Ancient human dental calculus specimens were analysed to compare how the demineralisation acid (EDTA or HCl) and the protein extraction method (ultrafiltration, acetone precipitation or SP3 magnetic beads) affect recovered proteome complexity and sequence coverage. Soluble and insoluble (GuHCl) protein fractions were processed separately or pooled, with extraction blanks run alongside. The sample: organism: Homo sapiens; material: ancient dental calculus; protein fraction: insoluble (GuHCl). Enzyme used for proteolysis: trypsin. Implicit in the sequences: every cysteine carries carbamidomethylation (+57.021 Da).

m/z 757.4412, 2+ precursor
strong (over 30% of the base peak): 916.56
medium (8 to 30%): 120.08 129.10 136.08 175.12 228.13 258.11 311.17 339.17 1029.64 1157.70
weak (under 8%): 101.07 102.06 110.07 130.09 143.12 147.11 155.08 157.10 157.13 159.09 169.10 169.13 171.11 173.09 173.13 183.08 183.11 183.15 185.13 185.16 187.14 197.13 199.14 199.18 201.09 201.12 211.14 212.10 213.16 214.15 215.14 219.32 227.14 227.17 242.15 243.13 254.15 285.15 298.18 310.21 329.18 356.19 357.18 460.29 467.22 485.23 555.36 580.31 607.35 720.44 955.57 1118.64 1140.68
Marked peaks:
175.12 → y_1+
460.29 → y_4+
607.35 → y_5+
720.44 → y_6+
916.56 → y_8+
1029.64 → y_9+
1157.70 → y_10+
201.09 → b_2+
258.11 → b_3+
357.18 → b_4+
485.23 → b_5+
1140.68 → y_10-NH3+
183.08 → b_2-H2O+
339.17 → b_4-H2O+
467.22 → b_5-H2O+
580.31 → b_6-H2O+
102.06 → a_1+
173.09 → a_2+
329.18 → a_4+
129.10 → int(GV-CO)
157.10 → int(GV)
169.13 → int(PV-CO)
183.15 → int(IP-CO)
185.16 → int(VL-CO)
187.14 → int(LT-CO)
197.13 → int(PV)
211.14 → int(IP)
213.16 → int(VL)
214.15 → int(QI-CO)
215.14 → int(LT)
228.13 → int(VQ)
242.15 → int(QI)
285.15 → int(GVQ)
310.21 → int(IPV)
356.19 → int(AGVQ)
101.07 → Imm-Q
120.08 → Imm-F
Interpretation: EAGVQIPVLFLTAR
Est. probability: 99%
Modified residues: none
Molecular formula: C70H116N18O19
Calculated monoisotopic mass: 1512.8664 Da
Explained intensity: 71%
Backbone bonds with an ion: 9 of 13
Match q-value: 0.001